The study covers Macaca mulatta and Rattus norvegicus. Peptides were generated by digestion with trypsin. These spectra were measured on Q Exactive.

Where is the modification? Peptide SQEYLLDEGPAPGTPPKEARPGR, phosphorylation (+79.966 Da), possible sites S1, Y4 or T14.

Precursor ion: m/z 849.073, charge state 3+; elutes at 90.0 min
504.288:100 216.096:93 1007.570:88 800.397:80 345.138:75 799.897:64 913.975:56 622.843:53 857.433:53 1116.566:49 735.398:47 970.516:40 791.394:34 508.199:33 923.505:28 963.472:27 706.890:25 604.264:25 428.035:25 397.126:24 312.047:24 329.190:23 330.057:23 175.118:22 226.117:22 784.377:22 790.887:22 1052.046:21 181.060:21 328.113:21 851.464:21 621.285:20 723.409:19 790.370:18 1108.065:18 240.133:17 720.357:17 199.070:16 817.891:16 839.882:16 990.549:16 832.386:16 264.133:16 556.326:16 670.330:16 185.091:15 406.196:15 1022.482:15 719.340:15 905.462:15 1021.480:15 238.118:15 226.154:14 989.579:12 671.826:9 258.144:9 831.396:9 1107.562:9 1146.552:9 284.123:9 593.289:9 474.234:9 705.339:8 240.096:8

Modification at T14 explains b4 at 508.199, b5 at 621.285 and y15^2+ at 784.377; modification at Y4 does not. When tested against b2 at 216.096, b3 at 345.138 and b4 at 508.199, the placement at T14 holds and the placement at S1 does not. It is on T14, making the peptide SQEYLLDEGPAPGT(+79.97)PPKEARPGR.

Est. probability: 0.99
Annotation: y1 = 175.118; b2-NH3 = 199.070; b2 = 216.096; internal GPA = 226.117; internal PK = 226.154; internal KE-H2O = 240.133; internal KE = 258.144; internal EGP = 284.123; b3-NH3 = 328.113; y3 = 329.190; b3 = 345.138; internal EYL = 406.196; y9^2+ = 504.288; b4 = 508.199; y5 = 556.326; a5 = 593.289; b5-NH3 = 604.264; b5 = 621.285; y12-H3PO4^2+ = 622.843; y12^2+ = 671.826; y14-H3PO4^2+ = 706.890; y15-H3PO4^2+ = 735.398; y15^2+ = 784.377; y17-H3PO4^2+ = 857.433; y18-H3PO4^2+ = 913.975; y19-H3PO4^2+ = 970.516; y9-NH3 = 990.549; y9 = 1007.570; y20-H3PO4^2+ = 1052.046; y21-H3PO4^2+ = 1116.566